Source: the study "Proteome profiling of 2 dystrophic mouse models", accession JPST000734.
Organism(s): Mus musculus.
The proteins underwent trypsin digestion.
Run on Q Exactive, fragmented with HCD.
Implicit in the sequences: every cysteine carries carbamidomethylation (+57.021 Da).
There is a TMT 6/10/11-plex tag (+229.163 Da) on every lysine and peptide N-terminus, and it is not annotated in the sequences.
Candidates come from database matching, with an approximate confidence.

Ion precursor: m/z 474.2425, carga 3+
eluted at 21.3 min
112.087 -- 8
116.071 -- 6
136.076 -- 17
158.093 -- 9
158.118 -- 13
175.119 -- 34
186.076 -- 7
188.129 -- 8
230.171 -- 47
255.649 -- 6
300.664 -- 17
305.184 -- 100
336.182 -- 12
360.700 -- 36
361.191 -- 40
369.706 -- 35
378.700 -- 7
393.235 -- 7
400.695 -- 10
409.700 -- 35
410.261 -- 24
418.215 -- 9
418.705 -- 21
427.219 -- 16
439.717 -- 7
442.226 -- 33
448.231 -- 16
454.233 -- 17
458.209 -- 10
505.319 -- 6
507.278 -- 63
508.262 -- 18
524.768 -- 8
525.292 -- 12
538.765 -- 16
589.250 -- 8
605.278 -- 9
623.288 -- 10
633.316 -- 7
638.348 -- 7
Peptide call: YDDEVKR plus a calcium ion in place of two protons (+37.947 Da), site not determined - fairly high
Observed mass: 1419.706 Da
Annotation: 175.119 is y1, 393.235 is b1, 508.262 is b2, 623.288 is b3, 158.093 is y1-NH3, 448.231 is y5-H2O^2, 605.278 is b3-H2O, 112.087 is immonium R-NH3, 136.076 is immonium Y, 230.171 is intact tag